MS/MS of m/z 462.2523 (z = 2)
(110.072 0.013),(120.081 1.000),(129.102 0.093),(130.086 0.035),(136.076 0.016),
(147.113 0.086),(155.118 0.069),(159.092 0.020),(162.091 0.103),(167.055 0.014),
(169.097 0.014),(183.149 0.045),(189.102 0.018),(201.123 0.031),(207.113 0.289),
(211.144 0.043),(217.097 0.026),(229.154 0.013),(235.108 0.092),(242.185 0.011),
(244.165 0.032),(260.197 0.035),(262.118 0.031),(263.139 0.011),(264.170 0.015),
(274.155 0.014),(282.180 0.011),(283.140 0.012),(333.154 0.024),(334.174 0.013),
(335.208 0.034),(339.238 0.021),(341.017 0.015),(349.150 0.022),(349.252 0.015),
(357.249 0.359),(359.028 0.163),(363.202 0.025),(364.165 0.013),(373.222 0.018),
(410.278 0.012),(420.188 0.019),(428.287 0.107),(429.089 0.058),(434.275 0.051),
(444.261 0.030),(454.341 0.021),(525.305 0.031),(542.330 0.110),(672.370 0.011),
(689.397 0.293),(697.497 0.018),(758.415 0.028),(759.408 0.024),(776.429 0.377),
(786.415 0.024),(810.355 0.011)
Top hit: FSFNAPLK
Estimated confidence: 99%
Alternative assignments: n/a
Modifications: none; Theoretical neutral mass: 922.4913 Da; Precursor neutral mass: 922.490 Da; Residues whose order the peaks leave open: none
Matched peaks:
- y1 +K, 147.113
- y2 +L, 260.197
- y3 +P, 357.249
- y4 +A, 428.287
- y5 +N, 542.330
- y6 +F, 689.397
- y7 +S, 776.429
- b2 +FS, 235.108
- y1-H2O, 129.102
- y1-NH3, 130.086
- y2-H2O, 242.185
- y3-H2O, 339.238
- y4-H2O, 410.278
- y5-NH3, 525.305
- y6-NH3, 672.370
- y7-H2O, 758.415
- y7-NH3, 759.408
- b2-H2O, 217.097
- b3-H2O, 364.165
- a2, 207.113
- internal-AP, 169.097
- internal-PL-CO, 183.149
- internal-PL, 211.144
- internal-FN, 262.118
- internal-APL, 282.180
- internal-NAP, 283.140
- internal-FNA, 333.154
- internal-SFN, 349.150
- internal-SFNA, 420.188
- F immonium, 120.081

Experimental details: Sample origin: Homo sapiens. The method of fragmentation was HCD.